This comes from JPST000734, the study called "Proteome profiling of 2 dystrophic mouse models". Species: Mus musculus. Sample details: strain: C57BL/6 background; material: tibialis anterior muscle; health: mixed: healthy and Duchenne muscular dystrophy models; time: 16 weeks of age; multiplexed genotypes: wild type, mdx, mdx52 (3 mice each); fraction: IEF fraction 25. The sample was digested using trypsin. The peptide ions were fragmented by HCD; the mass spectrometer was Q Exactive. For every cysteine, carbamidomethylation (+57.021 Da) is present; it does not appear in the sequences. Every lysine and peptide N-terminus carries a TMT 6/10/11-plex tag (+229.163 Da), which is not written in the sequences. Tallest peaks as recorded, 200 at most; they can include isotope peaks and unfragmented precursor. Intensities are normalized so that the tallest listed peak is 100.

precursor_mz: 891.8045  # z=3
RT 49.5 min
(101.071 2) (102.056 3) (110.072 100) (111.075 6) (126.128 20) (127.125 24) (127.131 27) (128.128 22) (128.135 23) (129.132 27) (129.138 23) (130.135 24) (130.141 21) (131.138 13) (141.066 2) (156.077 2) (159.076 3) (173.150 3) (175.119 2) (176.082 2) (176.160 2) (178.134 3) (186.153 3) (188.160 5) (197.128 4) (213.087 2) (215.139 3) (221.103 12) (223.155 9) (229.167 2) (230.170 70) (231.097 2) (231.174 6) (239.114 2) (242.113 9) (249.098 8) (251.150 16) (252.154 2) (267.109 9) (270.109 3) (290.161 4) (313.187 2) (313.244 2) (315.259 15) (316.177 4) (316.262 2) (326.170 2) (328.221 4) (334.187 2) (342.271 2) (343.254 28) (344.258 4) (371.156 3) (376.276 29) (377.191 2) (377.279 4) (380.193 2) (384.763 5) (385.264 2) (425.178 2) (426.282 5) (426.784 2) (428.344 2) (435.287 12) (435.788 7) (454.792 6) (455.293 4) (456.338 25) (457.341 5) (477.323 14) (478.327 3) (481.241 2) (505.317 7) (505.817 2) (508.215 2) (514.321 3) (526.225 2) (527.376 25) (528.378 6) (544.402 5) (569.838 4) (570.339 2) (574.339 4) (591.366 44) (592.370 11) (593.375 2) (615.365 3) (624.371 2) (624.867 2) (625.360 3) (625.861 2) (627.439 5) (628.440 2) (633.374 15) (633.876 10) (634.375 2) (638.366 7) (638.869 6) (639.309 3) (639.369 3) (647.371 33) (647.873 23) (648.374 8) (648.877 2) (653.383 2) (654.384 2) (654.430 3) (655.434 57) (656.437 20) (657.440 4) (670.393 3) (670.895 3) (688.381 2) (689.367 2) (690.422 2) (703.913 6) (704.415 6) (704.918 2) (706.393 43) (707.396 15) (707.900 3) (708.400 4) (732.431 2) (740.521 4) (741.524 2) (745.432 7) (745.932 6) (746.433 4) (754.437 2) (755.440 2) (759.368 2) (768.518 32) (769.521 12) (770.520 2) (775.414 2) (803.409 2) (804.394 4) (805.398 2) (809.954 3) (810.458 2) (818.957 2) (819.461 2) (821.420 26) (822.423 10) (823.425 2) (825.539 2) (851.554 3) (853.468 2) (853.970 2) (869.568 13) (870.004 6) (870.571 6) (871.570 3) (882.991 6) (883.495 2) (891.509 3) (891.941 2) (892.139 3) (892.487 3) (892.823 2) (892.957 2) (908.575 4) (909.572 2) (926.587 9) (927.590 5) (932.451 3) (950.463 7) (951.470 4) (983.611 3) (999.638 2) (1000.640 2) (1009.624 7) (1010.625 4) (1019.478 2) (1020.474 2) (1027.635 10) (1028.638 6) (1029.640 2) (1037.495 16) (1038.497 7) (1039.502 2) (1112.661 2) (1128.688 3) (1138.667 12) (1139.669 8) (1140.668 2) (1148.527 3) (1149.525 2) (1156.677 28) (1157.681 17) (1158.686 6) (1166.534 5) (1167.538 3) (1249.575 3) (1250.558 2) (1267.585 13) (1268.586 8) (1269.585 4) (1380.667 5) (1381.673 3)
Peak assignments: 376.276 is y1+; 477.323 is y2+; 591.366 is y3+; 706.393 is y4+; 821.420 is y5+; 950.463 is y6+; 1037.495 is y7+; 1166.534 is y8+; 1267.585 is y9+; 1380.667 is y10+; 759.368 is y11++; 343.254 is b1+; 456.338 is b2+; 527.376 is b3+; 655.434 is b4+; 768.518 is b5+; 869.568 is b6+; 926.587 is b7+; 1027.635 is b8+; 1156.677 is b9+; 647.371 is b10++; 703.913 is b11++; 754.437 is b12++; 818.957 is b13++; 574.339 is y3-NH3+; 688.381 is y4-H2O+; 689.367 is y4-NH3+; 803.409 is y5-H2O+; 804.394 is y5-NH3+; 932.451 is y6-H2O+; 1019.478 is y7-H2O+; 1148.527 is y8-H2O+; 1249.575 is y9-H2O+; 1250.558 is y9-NH3+; 851.554 is b6-H2O+; 908.575 is b7-H2O+; 1009.624 is b8-H2O+; 1138.667 is b9-H2O+; 638.366 is b10-H2O++; 745.432 is b12-H2O++; 809.954 is b13-H2O++; 853.468 is b14-H2O++; 315.259 is a1+; 428.344 is a2+; 627.439 is a4+; 740.521 is a5+; 999.638 is a8+; 1128.688 is a9+; 141.066 is internal TG-H2O; 159.076 is internal TG; 197.128 is internal IT-H2O; 213.087 is internal TE-H2O; 215.139 is internal IT; 223.155 is internal HL-CO; 231.097 is internal TE; 239.114 is internal EH-CO; 249.098 is internal EH-H2O; 251.150 is internal HL; 267.109 is internal EH; 313.187 is internal LAQ; 380.193 is internal EHL; 425.178 is internal GTEH; 481.241 is internal TEHL; 101.071 is Imm-Q; 102.056 is Imm-E; 110.072 is Imm-H; 230.170 is whole tag; 126.128 is reporter ion; 127.125 is reporter ion; 127.131 is reporter ion; 128.128 is reporter ion; 128.135 is reporter ion; 129.132 is reporter ion; 129.138 is reporter ion; 130.135 is reporter ion; 130.141 is reporter ion; 131.138 is reporter ion; 111.075 is Imm-H M+1; 231.174 is whole tag M+1; 252.154 is internal HL M+1; 316.262 is a1+ M+1; 344.258 is b1+ M+1; 377.279 is y1+ M+1; 457.341 is b2+ M+1; 478.327 is y2+ M+1; 528.378 is b3+ M+1; 592.370 is y3+ M+1; 593.375 is y3+ M+2; 628.440 is a4+ M+1; 638.869 is b10-H2O++ M+1; 639.369 is b10-H2O++ M+2; 647.873 is b10++ M+1; 648.374 is b10++ M+2; 648.877 is b10++ M+3; 656.437 is b4+ M+1; 657.440 is b4+ M+2; 704.415 is b11++ M+1; 704.918 is b11++ M+2; 707.396 is y4+ M+1; 708.400 is y4+ M+2; 741.524 is a5+ M+1; 745.932 is b12-H2O++ M+1; 746.433 is b12-H2O++ M+2; 769.521 is b5+ M+1; 770.520 is b5+ M+2; 805.398 is y5-NH3+ M+1; 810.458 is b13-H2O++ M+1; 819.461 is b13++ M+1; 822.423 is y5+ M+1; 823.425 is y5+ M+2; 853.970 is b14-H2O++ M+1; 870.571 is b6+ M+1; 871.570 is b6+ M+2; 909.572 is b7-H2O+ M+1; 927.590 is b7+ M+1; 951.470 is y6+ M+1; 1000.640 is a8+ M+1; 1010.625 is b8-H2O+ M+1; 1020.474 is y7-H2O+ M+1; 1028.638 is b8+ M+1; 1029.640 is b8+ M+2; 1038.497 is y7+ M+1; 1039.502 is y7+ M+2; 1139.669 is b9-H2O+ M+1; 1140.668 is b9-H2O+ M+2; 1149.525 is y8-H2O+ M+1; 1157.681 is b9+ M+1; 1158.686 is b9+ M+2; 1167.538 is y8+ M+1; 1268.586 is y9+ M+1; 1269.585 is y9+ M+2; 1381.673 is y10+ M+1
Rank 1: ILAQITGTEHLTESEN[Deamidated]DNTK - firm
Modified residues: deamidation on N16; Calculated monoisotopic mass: 2672.3910 Da; Precursor mass error: +0.2 ppm; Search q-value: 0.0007; From protein: PDZ and LIM domain protein 5 (Pdlim5, Q8CI51); Observed mass: 2672.392 Da